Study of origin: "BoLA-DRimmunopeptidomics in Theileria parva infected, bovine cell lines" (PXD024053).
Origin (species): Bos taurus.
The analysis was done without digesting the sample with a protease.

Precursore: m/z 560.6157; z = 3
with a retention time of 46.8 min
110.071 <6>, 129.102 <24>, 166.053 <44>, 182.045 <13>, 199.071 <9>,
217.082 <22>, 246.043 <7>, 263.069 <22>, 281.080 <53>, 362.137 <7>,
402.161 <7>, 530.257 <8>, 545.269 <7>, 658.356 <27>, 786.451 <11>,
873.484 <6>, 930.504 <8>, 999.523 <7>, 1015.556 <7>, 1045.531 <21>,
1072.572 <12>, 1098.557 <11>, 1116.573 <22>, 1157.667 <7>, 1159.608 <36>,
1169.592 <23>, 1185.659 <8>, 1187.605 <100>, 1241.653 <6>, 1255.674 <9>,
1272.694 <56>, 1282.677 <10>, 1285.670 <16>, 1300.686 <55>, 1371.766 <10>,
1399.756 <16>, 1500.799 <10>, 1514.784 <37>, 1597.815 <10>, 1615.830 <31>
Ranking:
1. DGPKFLKSGDAAIVDM(ox) 99%
Mods: oxidation on M16 | Chemical formula: C73H118N18O25S | Share of listed intensity explained: 77% | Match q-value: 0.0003 | Observed mass: 1678.825 Da
Interpreted peaks:
166.053 y1
217.082 y2-CH4SO
263.069 y2-H2O
281.080 y2
362.137 y3-H2O
545.269 b5
658.356 b6
786.451 b7
873.484 b8
930.504 b9
1045.531 b10
1098.557 b11-H2O
1116.573 b11
1159.608 a12
1169.592 b12-H2O
1187.605 b12
1272.694 a13
1282.677 b13-H2O
1300.686 b13
1371.766 a14
1399.756 b14
1500.799 y15-CH4SO
1514.784 b15